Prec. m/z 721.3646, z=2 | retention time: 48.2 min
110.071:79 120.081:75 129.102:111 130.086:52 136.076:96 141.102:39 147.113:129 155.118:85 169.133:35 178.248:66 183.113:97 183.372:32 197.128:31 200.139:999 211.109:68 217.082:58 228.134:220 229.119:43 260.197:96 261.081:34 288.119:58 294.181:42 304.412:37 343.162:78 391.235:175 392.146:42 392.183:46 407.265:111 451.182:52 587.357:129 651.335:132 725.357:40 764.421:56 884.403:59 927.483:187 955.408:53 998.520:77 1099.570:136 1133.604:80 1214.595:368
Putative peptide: NIDTAYIDEFIK, 99%
Modifications: none; Formula: C66H100N14O22; Calculated monoisotopic mass: 1440.7137 Da; Share of listed intensity explained: 75%; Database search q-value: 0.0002; Measured neutral mass: 1440.715 Da; Cleavage: one end was not made by the enzyme
Marked peaks: 147.113 y1 +K, 260.197 y2 +I, 407.265 y3 +F, 651.335 y5 +DE, 764.421 y6 +I, 927.483 y7 +Y, 998.520 y8 +A, 1099.570 y9 +T, 1214.595 y10 +D, 228.134 b2 +NI, 343.162 b3 +D, 129.102 y1-18, 130.086 y1-17, 211.109 b2-17, 200.139 a2, 217.082 int DT, 229.119 int ID, 288.119 int DTA, 392.146 int DEF, 392.183 int YID, 451.182 int DTAY, 120.081 immonium F, 136.076 immonium Y

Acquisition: Sample from Prevotella intermedia ATCC 25611 = DSM 20706. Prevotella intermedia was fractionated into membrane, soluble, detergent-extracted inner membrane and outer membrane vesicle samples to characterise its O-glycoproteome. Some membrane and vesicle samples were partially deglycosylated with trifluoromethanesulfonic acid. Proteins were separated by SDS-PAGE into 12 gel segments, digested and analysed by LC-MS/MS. Conditions of this sample: strain: ATCC 25611. The digestion used trypsin. Instrument for these spectra: Orbitrap Fusion Lumos.